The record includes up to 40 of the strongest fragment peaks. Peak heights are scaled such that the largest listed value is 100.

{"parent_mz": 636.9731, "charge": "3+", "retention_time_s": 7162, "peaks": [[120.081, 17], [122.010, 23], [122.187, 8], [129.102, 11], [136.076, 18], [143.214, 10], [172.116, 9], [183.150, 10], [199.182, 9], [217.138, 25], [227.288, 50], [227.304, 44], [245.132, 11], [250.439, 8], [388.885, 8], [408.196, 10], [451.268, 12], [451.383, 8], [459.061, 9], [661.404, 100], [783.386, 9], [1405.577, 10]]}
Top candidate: MLYFLDTSC(+45.99)QPIYIR - probable
PTMs: methylthio (MMTS) blocking on C9
Monoisotopic mass: 1907.8984 Da
Precursor mass error: -0.5 ppm
Cleavages seen: 4 of 14
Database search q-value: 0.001
Residues the ladder does not order: M1-L2, F4-Q10, P11-I12, Y13-R15
Annotation:
y3	451.268
y5	661.404
b2	245.132
b3	408.196
a2	217.138
immonium F	120.081
immonium Y	136.076

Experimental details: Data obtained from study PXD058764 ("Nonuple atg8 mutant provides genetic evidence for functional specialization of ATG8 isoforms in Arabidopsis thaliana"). Origin (species): Arabidopsis thaliana. Experimental condition: strain: Col-0; material: seedlings, 7-day-old; extract: streptavidin pull-down of biotinylated proteins, on-bead trypsin digest. The protein sample was treated with trypsin for digestion. Data were collected with HCD fragmentation on Orbitrap Exploris 480.